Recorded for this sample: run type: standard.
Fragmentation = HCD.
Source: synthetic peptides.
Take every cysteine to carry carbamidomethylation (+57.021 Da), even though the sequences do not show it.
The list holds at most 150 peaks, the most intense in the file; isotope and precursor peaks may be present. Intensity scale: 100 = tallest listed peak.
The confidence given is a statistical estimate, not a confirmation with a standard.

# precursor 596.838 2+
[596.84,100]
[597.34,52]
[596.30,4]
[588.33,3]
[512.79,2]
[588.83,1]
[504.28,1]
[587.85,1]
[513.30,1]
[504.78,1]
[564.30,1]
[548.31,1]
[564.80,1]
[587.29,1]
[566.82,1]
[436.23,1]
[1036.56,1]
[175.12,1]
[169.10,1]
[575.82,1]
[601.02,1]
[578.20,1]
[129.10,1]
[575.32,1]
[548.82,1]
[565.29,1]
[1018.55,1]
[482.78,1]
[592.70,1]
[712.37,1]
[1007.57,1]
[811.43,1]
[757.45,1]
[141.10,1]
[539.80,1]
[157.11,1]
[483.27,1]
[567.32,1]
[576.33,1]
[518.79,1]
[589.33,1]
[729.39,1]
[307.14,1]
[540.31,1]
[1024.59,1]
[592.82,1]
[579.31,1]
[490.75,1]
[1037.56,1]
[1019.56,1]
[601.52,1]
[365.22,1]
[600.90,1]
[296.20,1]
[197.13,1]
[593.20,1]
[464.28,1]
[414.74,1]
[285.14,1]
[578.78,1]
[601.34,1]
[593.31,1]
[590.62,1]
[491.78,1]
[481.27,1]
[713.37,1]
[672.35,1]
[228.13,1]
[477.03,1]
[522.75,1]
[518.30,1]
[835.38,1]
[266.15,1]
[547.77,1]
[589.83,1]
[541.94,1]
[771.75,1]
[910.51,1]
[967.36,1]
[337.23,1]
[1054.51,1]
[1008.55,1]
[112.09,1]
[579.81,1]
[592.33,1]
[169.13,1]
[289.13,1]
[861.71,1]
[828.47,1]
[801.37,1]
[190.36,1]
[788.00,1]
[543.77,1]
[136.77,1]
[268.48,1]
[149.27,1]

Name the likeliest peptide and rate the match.
  PAPVVHRGFGR [confident]

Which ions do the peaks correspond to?
mz,ion
112.09,imm(R-NH3)
141.10,a2+
157.11,y1-H2O+
169.10,b2+
169.13,int PV-CO
175.12,y1+
197.13,int PV
266.15,b3+
296.20,int PVV
365.22,b4+
414.74,y7++
436.23,y4+
464.28,b5+
481.27,b9++
504.28,y9-NH3++
504.78,y9-NH3++ isotope
512.79,y9++
513.30,y9++ isotope
539.80,y10-NH3++
548.31,y10++
548.82,y10++ isotope
588.33,precursor-NH3++
588.83,precursor-NH3++ isotope
589.33,precursor-NH3++ 2nd isotope
589.83,precursor-NH3++ 3rd isotope
592.33,y5+
596.84,precursor++
597.34,precursor++ isotope
601.34,b6+
712.37,y6-NH3+
713.37,y6-NH3+ isotope
729.39,y6+
757.45,b7+
811.43,y7-NH3+
828.47,y7+
910.51,y8-NH3+
1007.57,y9-NH3+
1018.55,b10+
1019.56,b10+ isotope
1024.59,y9+

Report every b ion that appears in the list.
b2, b3, b4, b5, b6, b7, b9 and b10.